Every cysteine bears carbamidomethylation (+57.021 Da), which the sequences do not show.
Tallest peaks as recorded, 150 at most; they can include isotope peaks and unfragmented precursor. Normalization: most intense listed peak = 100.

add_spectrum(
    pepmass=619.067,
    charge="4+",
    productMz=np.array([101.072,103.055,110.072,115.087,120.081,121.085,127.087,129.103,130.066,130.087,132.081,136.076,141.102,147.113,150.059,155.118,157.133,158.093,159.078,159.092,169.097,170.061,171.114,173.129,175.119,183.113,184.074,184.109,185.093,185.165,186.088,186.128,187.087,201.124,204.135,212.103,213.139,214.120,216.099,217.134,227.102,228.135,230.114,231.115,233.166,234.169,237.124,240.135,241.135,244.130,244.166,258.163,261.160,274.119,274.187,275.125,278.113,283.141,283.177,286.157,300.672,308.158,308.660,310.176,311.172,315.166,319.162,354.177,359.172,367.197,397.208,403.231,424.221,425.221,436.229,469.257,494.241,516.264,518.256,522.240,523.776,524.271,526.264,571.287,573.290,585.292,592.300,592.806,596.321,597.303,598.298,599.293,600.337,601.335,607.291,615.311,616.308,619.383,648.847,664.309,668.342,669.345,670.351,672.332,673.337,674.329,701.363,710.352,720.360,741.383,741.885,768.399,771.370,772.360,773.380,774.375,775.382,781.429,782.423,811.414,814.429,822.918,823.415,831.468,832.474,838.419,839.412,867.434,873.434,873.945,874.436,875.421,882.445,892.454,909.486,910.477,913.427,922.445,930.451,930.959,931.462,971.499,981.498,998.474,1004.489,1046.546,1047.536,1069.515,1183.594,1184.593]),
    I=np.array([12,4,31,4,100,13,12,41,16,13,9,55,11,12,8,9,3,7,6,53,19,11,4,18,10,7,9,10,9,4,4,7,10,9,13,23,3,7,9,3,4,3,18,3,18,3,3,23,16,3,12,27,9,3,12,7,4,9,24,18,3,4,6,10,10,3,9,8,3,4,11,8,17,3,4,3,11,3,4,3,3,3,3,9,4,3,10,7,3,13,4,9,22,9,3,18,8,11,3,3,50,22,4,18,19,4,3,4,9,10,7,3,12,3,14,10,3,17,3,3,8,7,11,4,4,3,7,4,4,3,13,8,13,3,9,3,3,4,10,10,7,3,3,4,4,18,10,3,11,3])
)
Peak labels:
120.081 Imm-F
136.076 Imm-Y
159.092 Imm-W
668.342 y6
129.103 y1-H2O
110.072 Imm-H
212.103 b3-H2O
669.345 y6 M+1
286.157 int. VW
1046.546 y9
230.114 b3
173.129 int. TV-CO
424.221 y4
781.429 y7
130.087 y1-NH3
121.085 Imm-F M+1
147.113 y1
101.072 a2
1183.594 y10
823.415 y14(2+) M+1
592.300 y10(2+)
930.451 y16(2+)
741.383 y13(2+)
311.172 b4-H2O
310.176 y2
930.959 y16(2+) M+1
909.486 y8
571.287 y5
201.124 int. TV
216.099 int. NT
741.885 y13(2+) M+1
931.462 y16(2+) M+2
158.093 int. NA-CO
822.918 y14(2+)
183.113 int. TV-H2O
275.125 int. HH
592.806 y10(2+) M+1
214.120 int. VN
159.078 int. GT
367.197 y3
670.351 y6 M+2
873.434 y15(2+)
436.229 int. NALH
278.113 int. YN
186.088 int. NA
710.352 b7-H2O
596.321 b6-H2O
1184.593 y10 M+1
516.264 int. LHHQ
838.419 b15-NH3(2+)
359.172 int. PFGG
892.454 y8-NH3
231.115 b3 M+1
811.414 b8-H2O
971.499 y17-NH3(2+)
523.776 y9(2+)
425.221 y4 M+1
648.847 y11(2+)
315.166 int. VNT
Peptide call: AGTVWVNTYNALHHQLPFGGYK
Match confidence: 99%
Could also be: none
Chemical formula: C116H165N31O30
Theoretical neutral mass: 2472.2339 Da
Explained intensity: 51%
Bond coverage: 16 of 21
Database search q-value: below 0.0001
Precursor neutral mass: 2472.239 Da
Order taken from the database: A1-T3, V4-V6, N10-A11

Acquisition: The biological material was derived from Neurospora crassa. Conditions of this sample: strain: FGSC 2489; genotype: wild type; medium: Vogel's salts, pre-grown on 2% sucrose; treatment: D-xylose; dose: 2 mM; time: 2 minute. Proteins were proteolysed with trypsin. Acquired on Q Exactive.